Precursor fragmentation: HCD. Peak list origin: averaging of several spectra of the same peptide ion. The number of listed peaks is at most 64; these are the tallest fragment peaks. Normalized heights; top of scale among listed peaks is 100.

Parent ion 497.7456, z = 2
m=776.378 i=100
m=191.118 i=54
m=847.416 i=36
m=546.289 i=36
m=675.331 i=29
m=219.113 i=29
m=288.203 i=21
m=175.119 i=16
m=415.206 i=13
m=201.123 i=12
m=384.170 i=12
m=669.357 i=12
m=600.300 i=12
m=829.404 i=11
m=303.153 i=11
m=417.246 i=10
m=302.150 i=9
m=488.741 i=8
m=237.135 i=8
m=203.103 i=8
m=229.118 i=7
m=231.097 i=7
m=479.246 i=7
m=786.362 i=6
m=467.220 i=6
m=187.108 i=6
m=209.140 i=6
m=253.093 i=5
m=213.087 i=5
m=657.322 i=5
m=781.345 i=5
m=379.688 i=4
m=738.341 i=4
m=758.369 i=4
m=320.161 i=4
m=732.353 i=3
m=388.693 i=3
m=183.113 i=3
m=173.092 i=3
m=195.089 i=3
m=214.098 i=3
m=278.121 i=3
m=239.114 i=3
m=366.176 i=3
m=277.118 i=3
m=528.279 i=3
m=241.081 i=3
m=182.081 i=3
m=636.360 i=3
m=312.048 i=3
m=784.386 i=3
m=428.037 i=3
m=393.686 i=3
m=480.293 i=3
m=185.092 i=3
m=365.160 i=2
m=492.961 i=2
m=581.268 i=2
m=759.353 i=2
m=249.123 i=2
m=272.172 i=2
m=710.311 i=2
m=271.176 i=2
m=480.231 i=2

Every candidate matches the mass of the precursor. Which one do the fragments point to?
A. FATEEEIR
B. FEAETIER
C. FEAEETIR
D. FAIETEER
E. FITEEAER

Final answer: A, FATEEEIR.

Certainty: 0.99
Annotated peaks: 173.09 is internal AT, 175.12 is y1, 191.12 is a2, 203.10 is internal TE-CO, 213.09 is internal TE-H2O, 219.11 is b2, 231.10 is internal TE, 271.18 is y2-NH3, 288.20 is y2, 302.15 is b3-H2O, 320.16 is b3, 379.69 is y6-H2O 2+, 388.69 is y6 2+, 415.21 is y7-H2O 2+, 417.25 is y3, 488.74 is prec-H2O 2+, 528.28 is y4-H2O, 546.29 is y4, 657.32 is y5-H2O, 675.33 is y5, 758.37 is y6-H2O, 759.35 is y6-NH3, 776.38 is y6, 829.40 is y7-H2O, 847.42 is y7